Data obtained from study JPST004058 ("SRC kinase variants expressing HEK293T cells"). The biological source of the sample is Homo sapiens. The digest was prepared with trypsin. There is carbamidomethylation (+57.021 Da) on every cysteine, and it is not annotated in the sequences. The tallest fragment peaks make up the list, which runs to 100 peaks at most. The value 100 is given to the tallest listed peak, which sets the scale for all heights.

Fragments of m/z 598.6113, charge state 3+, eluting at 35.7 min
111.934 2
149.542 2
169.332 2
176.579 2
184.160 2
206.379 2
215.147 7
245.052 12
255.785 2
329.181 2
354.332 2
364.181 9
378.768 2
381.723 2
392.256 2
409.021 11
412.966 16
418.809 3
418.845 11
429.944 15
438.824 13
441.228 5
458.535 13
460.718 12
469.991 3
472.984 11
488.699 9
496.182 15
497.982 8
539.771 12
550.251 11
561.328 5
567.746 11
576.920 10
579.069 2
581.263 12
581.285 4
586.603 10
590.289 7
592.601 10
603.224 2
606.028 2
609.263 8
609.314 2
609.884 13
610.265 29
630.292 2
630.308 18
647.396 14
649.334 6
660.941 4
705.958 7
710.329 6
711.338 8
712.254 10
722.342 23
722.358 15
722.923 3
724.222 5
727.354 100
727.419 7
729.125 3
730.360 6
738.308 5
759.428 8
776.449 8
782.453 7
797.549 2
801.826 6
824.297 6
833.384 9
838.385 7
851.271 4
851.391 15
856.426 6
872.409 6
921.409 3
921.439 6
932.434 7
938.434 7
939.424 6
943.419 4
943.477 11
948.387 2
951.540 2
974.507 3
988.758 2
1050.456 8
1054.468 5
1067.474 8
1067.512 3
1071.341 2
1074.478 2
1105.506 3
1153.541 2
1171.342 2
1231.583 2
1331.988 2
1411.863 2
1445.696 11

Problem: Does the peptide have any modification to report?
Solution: Yes, list phosphorylation on Y13.

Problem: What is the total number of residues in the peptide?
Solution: Residue count: 14.

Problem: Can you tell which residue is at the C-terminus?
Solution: R, arginine.

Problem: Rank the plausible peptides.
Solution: HDENILESEPIVY[+79.9663]R (very strong, 99%)

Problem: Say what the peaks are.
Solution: 364.181 = y5++, 460.718 = b8-H2O++, 496.182 = b4, 592.601 = prec-H2O+++, 609.263 = b5, 630.292 = b11-H2O++, 630.308 = y4, 710.329 = y5-NH3, 722.342 = b6, 727.354 = y5, 801.826 = b13-NH3++, 833.384 = b7-H2O, 838.385 = y6-H2O, 851.391 = b7, 921.409 = b8-NH3, 938.434 = b8, 943.419 = y7, 1050.456 = b9-NH3, 1054.468 = y8-H2O, 1067.474 = b9

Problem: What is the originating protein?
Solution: Enhancer of mRNA-decapping protein 3 (EDC3, Q96F86), residues 246 to 259.

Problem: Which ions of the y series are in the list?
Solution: y4, y5 and y7.

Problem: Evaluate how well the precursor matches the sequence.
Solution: The m/z calculates to 598.6084, so the error is +4.9 ppm.

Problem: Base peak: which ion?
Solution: The peak at m/z 727.354 is assigned to y5, which represents the last 5 residues (PIVYR), charge 1+.